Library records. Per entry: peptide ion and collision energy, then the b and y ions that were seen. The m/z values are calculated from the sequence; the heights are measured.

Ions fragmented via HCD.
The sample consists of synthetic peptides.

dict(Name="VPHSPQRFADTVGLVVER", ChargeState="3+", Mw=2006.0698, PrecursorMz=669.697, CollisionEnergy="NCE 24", peakList={197.13: (17, "b2"), 334.19: (25, "b3"), 568.29: (25, "b10(2+)"), 618.81: (25, "b11(2+)"), 668.34: (58, "b12(2+)"), 672.40: (58, "y6"), 793.94: (92, "y14(2+)"), 837.45: (100, "y15(2+)"), 872.52: (25, "y8"), 905.98: (92, "y16(2+)")})

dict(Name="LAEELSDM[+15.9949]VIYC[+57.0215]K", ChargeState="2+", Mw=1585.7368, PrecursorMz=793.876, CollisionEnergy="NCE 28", peakList={147.11: (14, "y1"), 185.13: (52, "b2"), 307.14: (36, "y2"), 314.17: (24, "b3"), 443.21: (38, "b4"), 470.21: (74, "y3"), 572.77: (5, "y9(2+)"), 583.29: (23, "y4"), 682.36: (7, "y5"), 829.39: (17, "y6"), 944.42: (23, "y7"), 1004.46: (11, "b9"), 1031.45: (100, "y8"), 1117.54: (4, "b10"), 1144.54: (42, "y9"), 1273.58: (25, "y10"), 1402.62: (20, "y11")})

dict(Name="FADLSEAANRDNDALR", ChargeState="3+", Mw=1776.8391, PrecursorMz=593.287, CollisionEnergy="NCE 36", peakList={175.12: (28, "y1"), 219.11: (30, "b2"), 288.20: (3, "y2"), 334.14: (43, "b3"), 359.24: (50, "y3"), 430.22: (2, "y7(2+)"), 474.27: (2, "y4"), 522.76: (6, "y9(2+)"), 558.28: (34, "y10(2+)"), 588.31: (16, "y5"), 622.80: (21, "y11(2+)"), 666.32: (75, "y12(2+)"), 703.34: (7, "y6"), 722.86: (62, "y13(2+)"), 780.37: (100, "y14(2+)"), 815.89: (51, "y15(2+)")})

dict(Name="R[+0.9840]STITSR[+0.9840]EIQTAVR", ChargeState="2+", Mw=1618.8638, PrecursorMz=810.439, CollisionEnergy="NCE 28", peakList={175.12: (25, "y1"), 245.12: (21, "b2"), 274.19: (16, "y2"), 345.22: (26, "y3"), 346.17: (21, "b3"), 446.27: (41, "y4"), 459.26: (5, "b4"), 560.30: (6, "b5"), 574.33: (46, "y5"), 581.31: (5, "y10(2+)"), 687.41: (42, "y6"), 816.46: (75, "y7"), 973.54: (22, "y8"), 1060.57: (50, "y9"), 1161.62: (100, "y10"), 1274.71: (14, "y11"), 1375.75: (7, "y12"), 1462.79: (4, "y13")})